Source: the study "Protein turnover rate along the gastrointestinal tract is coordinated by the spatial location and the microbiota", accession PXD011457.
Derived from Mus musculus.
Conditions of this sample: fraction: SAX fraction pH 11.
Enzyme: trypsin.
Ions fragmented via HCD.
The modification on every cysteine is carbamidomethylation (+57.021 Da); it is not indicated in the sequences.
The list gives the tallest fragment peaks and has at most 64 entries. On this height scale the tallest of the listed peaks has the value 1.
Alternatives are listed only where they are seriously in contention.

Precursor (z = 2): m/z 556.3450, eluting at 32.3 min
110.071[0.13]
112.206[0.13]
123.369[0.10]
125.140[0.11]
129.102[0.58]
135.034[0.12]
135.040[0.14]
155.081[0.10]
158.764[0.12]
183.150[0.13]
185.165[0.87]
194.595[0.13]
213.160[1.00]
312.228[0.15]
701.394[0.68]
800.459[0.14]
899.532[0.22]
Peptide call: VIVVPTAREK
How sure: 0.90
Next best: none found
Mods: none
Precursor error: -0.6 ppm
Intensity explained: 75%
Bonds covered: 3 of 9
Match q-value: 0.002
Protein: Isoleucine--tRNA ligase, mitochondrial (Iars2, Q8BIJ6)
Location: 977-986
Neutral mass: 1110.675 Da
Order not shown by the fragments: V1-I2, P5-K10
Fragment ions:
y6+: 701.39
y7+: 800.46
y8+: 899.53
b2+: 213.16
b3+: 312.23
y1-H2O+: 129.10
a2+: 185.17